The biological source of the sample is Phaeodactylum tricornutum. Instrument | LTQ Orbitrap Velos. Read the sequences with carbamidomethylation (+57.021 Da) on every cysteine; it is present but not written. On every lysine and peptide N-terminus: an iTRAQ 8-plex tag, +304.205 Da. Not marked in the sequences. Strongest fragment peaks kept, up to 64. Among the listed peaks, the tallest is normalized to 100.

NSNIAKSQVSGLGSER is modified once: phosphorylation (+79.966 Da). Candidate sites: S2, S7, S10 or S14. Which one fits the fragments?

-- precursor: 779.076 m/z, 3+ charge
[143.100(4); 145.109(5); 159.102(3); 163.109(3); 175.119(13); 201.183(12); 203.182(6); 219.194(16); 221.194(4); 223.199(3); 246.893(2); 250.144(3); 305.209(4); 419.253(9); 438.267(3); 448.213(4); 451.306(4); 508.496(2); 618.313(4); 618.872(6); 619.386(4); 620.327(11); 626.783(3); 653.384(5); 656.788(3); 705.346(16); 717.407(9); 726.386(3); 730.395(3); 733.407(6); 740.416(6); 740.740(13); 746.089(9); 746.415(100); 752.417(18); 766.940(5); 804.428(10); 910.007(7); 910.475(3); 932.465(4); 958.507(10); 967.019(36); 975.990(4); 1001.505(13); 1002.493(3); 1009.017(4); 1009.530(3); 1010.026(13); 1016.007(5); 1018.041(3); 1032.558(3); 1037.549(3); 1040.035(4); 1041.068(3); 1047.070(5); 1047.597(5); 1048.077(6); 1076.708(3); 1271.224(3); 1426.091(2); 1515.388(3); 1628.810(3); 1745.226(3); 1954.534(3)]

The modification must be on S7, not on S10, to fit y7 at 705.346 and y9 at 932.465. ion(s): b6^2+ at 618.872, b3 at 620.327 and b4 at 733.407 | fits: S7 | does not fit: S2. y6 at 618.313, y7 at 705.346 and y9 at 932.465 will fit S7 but will not fit S14. The modified site is S7, giving NSNIAKS[Phospho]QVSGLGSER.

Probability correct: 99%
What each peak is: 175.119 y1; 305.209 tag ion; 419.253 b1; 448.213 y4; 618.313 y6; 618.872 b6^2+; 620.327 b3; 653.384 b7-H3PO4^2+; 705.346 y7; 717.407 b8-H3PO4^2+; 733.407 b4; 746.415 parent-H3PO4^3+; 766.940 b9-H3PO4^2+; 804.428 b5; 910.007 y15-H3PO4^2+; 932.465 y9; 1001.505 y10-H3PO4; 1002.493 y10-H3PO4 isotope